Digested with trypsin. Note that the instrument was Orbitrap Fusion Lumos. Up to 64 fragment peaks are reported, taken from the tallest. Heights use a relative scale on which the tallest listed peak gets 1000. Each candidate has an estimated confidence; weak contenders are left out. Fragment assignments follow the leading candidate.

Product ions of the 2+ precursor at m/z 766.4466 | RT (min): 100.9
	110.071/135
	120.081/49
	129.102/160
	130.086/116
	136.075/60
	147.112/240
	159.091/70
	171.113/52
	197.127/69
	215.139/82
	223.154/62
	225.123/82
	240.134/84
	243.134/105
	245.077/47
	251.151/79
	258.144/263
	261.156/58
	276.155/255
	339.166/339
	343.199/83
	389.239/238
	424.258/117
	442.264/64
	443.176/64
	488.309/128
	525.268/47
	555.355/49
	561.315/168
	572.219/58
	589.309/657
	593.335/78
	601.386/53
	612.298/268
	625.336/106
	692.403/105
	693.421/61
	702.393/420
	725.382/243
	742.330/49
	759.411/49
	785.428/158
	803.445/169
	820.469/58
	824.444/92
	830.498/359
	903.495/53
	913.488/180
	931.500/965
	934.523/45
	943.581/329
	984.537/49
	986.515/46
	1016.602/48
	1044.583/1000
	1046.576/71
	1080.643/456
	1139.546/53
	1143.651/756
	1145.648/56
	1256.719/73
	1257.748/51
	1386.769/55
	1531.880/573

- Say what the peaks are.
  y1	147.112
y2	276.155
y3	389.239
y4	488.309
y5	601.386
y7	830.498
y8	943.581
y9	1080.643
b2	225.123
b3	339.166
b5	589.309
b6	702.393
b7	803.445
b8	931.500
b9	1044.583
b10	1143.651
y1-18	129.102
y1-17	130.086
y2-18	258.144
b7-18	785.428
b8-18	913.488
a2	197.127
a5	561.315
parent	1531.880
int IT	215.139
int IH-28	223.154
int IE	243.134
int IH	251.151
int ITQ	343.199
int TQIV	442.264
imm. H	110.071

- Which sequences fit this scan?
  {"[Gln->pyro-Glu]-QINIHITQIVIEK": 0.99}

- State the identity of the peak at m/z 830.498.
  That's y7 at m/z 830.498, in other words the last 7 residues (TQIVIEK), charge 1+.

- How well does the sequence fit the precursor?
  By calculation the m/z is 766.4458, which means an error of +1.1 ppm.

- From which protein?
  Uncharacterized protein (yqhY, A0A0U1MNF6), residues 115 to 127; it is shared, with other genes numbering 2.